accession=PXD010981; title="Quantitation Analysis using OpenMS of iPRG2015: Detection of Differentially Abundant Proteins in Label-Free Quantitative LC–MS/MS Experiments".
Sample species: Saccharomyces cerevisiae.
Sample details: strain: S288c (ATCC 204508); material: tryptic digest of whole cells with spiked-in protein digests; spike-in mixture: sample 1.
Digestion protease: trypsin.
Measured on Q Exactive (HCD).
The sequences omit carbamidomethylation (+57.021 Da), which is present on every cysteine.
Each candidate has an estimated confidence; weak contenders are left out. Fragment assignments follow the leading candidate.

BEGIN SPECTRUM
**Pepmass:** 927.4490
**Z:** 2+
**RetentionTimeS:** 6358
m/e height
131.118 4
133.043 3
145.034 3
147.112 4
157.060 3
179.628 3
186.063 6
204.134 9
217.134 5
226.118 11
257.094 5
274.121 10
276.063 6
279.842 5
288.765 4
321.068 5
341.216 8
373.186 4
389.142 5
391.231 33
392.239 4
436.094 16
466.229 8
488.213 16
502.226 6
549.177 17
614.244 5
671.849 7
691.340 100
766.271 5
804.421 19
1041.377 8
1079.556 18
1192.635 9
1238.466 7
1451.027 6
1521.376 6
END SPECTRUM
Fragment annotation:
133.04 → imm C(cam)
147.11 → y1
204.13 → y2
226.12 → internal-PQ
274.12 → b2
276.06 → internal-CD
321.07 → internal-CC
373.19 → internal-PQF
436.09 → internal-CCD
466.23 → y4
488.21 → internal-PQFD
549.18 → b4
691.34 → y6
804.42 → y7
1079.56 → y9
1192.64 → y10
Possible peptides: {"LCCDLLFQLPQFDGK": "99%"}
Mods: only the fixed ones
Elemental formula: C83H128N20O24S2
Theoretical neutral mass: 1852.8852 Da
Precursor mass error: -0.9 ppm
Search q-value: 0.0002
Protein: Putative carboxymethylenebutenolidase (YDL086W, Q07505)
Position in protein: 108-122
Species: Saccharomyces cerevisiae
Residues the ladder does not order: L1-C2, C3-D4, F7-Q8, P10-Q11, F12-D13